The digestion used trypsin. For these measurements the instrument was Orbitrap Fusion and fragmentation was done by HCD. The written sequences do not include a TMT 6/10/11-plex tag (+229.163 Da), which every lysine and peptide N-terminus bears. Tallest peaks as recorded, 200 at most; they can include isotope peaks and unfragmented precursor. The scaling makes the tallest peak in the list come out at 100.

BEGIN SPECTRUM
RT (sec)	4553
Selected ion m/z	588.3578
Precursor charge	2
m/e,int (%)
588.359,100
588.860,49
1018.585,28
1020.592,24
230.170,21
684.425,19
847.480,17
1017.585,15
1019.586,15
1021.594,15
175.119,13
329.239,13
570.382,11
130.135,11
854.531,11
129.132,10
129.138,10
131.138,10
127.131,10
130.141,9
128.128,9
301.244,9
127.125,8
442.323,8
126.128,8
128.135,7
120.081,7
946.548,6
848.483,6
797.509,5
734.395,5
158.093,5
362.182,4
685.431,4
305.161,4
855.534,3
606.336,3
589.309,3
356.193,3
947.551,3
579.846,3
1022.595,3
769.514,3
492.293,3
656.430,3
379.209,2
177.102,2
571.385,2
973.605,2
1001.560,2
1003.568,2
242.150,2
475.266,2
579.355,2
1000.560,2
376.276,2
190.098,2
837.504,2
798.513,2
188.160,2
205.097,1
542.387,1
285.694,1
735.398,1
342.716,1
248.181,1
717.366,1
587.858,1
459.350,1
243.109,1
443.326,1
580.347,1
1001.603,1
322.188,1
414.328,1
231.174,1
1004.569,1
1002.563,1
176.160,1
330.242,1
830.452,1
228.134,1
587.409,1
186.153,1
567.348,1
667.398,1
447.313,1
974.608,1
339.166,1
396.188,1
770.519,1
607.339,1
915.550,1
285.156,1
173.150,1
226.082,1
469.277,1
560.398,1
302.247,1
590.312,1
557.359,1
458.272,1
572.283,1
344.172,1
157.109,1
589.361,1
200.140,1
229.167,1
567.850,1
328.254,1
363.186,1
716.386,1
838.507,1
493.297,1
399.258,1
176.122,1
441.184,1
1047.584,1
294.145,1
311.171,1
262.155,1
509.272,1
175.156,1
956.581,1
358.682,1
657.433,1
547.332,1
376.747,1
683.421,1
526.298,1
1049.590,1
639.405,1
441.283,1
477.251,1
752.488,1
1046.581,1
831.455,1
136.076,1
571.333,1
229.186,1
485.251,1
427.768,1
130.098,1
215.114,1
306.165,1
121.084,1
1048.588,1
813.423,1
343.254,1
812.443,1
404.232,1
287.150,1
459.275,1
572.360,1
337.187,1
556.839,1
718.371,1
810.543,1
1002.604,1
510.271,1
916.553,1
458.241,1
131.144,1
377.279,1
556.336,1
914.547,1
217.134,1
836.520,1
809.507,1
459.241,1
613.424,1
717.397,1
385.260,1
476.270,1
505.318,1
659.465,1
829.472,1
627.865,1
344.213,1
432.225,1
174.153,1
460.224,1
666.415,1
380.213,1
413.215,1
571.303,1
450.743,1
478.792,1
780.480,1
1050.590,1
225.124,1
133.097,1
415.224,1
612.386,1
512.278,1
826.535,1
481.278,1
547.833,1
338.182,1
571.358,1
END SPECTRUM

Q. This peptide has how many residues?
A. Residue count: 8.

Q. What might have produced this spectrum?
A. VLQNLGFR, 99%

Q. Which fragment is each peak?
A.
120.081 → imm. F
121.084 → imm. F+i
126.128 → reporter ion
127.125 → reporter ion
127.131 → reporter ion
128.128 → reporter ion
128.135 → reporter ion
129.132 → reporter ion
129.138 → reporter ion
130.135 → reporter ion
130.141 → reporter ion
131.138 → reporter ion
131.144 → reporter ion
157.109 → y_1-18
158.093 → y_1-17
175.119 → y_1
176.122 → y_1+i
177.102 → internal GF-28
200.140 → internal NL-28
205.097 → internal GF
215.114 → internal QN-28
228.134 → internal NL
230.170 → cleaved tag
231.174 → cleaved tag+i
242.150 → internal LQ
243.109 → internal QN
285.156 → internal NLG
301.244 → a_1
302.247 → a_1+i
305.161 → y_2-17
306.165 → y_2-17+i
322.188 → y_2
329.239 → b_1
330.242 → b_1+i
356.193 → internal LQN
362.182 → y_3-17
363.186 → y_3-17+i
379.209 → y_3
380.213 → y_3+i
413.215 → internal QNLG
414.328 → a_2
432.225 → internal NLGF
442.323 → b_2
443.326 → b_2+i
469.277 → internal LQNL
475.266 → y_4-17
476.270 → y_4-17+i
492.293 → y_4
493.297 → y_4+i
542.387 → a_3
570.382 → b_3
579.355 → parent-18(2+)
579.846 → parent-17(2+)
580.347 → parent-17(2+)+i
588.359 → parent(2+)
588.860 → parent(2+)+i
589.361 → parent(2+)+2i
606.336 → y_5
607.339 → y_5+i
656.430 → a_4
657.433 → a_4+i
666.415 → b_4-18
667.398 → b_4-17
684.425 → b_4
685.431 → b_4+i
717.366 → y_6-17
718.371 → y_6-17+i
734.395 → y_6
735.398 → y_6+i
769.514 → a_5
770.519 → a_5+i
780.480 → b_5-17
797.509 → b_5
798.513 → b_5+i
826.535 → a_6
830.452 → y_7-17
831.455 → y_7-17+i
836.520 → b_6-18
837.504 → b_6-17
838.507 → b_6-17+i
847.480 → y_7
848.483 → y_7+i
854.531 → b_6
855.534 → b_6+i
973.605 → a_7
974.608 → a_7+i
1001.603 → b_7
1002.604 → b_7+i

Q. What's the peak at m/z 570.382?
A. The peak at m/z 570.382 is b_3: the first 3 residues (VLQ), charge 1+.

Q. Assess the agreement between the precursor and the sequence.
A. The calculated value is m/z 588.3585, and the resulting error is -1.3 ppm.